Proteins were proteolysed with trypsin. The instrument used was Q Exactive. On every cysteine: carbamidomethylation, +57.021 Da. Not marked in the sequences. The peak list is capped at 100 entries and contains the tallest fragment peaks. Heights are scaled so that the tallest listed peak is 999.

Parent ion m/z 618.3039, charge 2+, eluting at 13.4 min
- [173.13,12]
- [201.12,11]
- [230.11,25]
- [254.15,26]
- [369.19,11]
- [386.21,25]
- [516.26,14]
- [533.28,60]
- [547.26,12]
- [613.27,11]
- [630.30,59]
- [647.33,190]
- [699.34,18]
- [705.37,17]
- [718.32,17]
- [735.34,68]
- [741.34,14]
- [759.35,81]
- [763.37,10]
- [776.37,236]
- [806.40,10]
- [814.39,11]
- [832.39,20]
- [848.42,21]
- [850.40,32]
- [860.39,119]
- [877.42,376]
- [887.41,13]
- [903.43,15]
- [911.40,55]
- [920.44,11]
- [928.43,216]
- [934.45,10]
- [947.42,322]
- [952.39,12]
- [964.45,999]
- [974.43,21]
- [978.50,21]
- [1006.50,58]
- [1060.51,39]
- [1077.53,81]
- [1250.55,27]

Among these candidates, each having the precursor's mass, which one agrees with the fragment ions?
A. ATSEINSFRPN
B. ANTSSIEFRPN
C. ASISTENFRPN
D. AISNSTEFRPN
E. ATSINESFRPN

Select C (ASISTENFRPN). Matched b and y ions stand at 5 for A, 5 for B, 9 for C, 7 for D and 5 for E.

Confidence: 99%
Labelled peaks: y2 at 230.11, y3 at 386.21, y4 at 533.28, y5 at 647.33, y6 at 776.37, y7 at 877.42, y8 at 964.45, y9 at 1077.53, b9 at 1006.50, y3-NH3 at 369.19, y4-NH3 at 516.26, y5-NH3 at 630.30, y6-NH3 at 759.35, y7-NH3 at 860.39, y8-NH3 at 947.42, y9-NH3 at 1060.51, b3-H2O at 254.15, a9 at 978.50, internal SI-CO at 173.13, internal SI at 201.12, internal ENFR at 547.26